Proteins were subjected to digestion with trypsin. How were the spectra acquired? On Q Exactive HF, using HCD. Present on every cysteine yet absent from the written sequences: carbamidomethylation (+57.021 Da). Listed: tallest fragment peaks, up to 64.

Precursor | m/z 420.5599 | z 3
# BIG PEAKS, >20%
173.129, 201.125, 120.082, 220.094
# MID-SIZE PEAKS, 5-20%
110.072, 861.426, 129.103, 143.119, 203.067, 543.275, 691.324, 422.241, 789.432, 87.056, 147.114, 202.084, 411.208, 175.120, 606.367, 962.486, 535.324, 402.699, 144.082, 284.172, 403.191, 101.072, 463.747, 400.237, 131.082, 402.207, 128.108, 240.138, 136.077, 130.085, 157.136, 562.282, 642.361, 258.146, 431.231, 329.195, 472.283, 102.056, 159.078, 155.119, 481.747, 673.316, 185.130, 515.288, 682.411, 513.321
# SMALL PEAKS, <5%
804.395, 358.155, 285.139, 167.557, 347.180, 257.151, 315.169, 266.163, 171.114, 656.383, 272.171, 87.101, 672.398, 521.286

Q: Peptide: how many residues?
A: Its length is 11 residues.

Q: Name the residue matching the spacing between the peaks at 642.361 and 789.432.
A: Delta = 147.071; match: phenylalanine (F) (residue mass 147.068).

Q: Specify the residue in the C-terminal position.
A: R, arginine.

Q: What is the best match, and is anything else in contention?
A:
#1 LGYHFELAGPR | 0.99

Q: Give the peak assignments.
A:
imm(E) 102.056
imm(H) 110.072
imm(F) 120.082
imm(Y) 136.077
a2 143.119
b2 171.114
y1 175.120
y2 272.171
y3 329.195
internal GYH 358.155
y4 400.237
y8 2+ 463.747
y5 513.321
b10 2+ 543.275
y6 642.361
y7 789.432

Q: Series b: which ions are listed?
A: b2 and b10.

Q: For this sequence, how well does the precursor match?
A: The m/z calculates to 420.5559, so the error is +9.5 ppm.

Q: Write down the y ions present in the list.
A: y1, y2, y3, y4, y5, y6, y7 and y8.